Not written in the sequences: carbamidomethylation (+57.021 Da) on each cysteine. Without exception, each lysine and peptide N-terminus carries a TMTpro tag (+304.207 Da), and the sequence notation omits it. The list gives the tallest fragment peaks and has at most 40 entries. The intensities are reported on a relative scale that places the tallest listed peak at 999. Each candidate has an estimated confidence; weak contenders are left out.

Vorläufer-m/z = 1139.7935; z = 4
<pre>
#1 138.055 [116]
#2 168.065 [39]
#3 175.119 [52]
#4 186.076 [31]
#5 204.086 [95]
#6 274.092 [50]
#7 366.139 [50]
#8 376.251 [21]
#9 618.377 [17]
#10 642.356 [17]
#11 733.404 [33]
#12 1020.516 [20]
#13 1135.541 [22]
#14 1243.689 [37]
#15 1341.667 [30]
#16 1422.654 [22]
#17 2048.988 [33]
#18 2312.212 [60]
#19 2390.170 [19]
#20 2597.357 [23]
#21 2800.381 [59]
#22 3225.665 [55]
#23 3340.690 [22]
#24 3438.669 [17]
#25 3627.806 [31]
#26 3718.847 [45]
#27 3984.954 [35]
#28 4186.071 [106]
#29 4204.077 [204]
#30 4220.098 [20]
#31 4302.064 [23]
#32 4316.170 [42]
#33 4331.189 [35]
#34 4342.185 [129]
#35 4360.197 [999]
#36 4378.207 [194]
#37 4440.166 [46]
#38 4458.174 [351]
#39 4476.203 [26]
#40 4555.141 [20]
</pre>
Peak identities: 175.12 -> y1, 376.25 -> b1, 618.38 -> b3, 733.40 -> b4, 1020.52 -> b7, 1135.54 -> b8, 1422.65 -> b11, 2048.99 -> b16, 2390.17 -> b19, 642.36 -> y6-H3PO4, 3438.67 -> y32-H3PO4, 3718.85 -> b33-H3PO4
Putative IDs:
- ALEDTADDTGELVEERPPFPAATAPLAQPERGS[+79.9663]LGS[+79.9663]LDR (moderate, 65%)
- ALEDTADDTGELVEERPPFPAAT[+79.9663]APLAQPERGSLGS[+79.9663]LDR (very weak, 20%)
Same sequence; the site is what is uncertain.

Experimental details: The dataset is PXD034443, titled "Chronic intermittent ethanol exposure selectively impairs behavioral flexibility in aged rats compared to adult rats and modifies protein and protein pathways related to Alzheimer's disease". The origin of the sample is Rattus norvegicus. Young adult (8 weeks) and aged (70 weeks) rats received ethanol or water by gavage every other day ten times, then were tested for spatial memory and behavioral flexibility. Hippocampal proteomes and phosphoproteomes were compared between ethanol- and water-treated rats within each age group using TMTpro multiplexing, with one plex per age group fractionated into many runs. Conditions of this sample: material: hippocampus; time: young adult (8 weeks old at start); extract: phosphopeptide enrichment; tmt mix: ethanol gavage and water gavage rats; fraction: 10. enzyme=trypsin. Spectra were acquired on Q Exactive HF.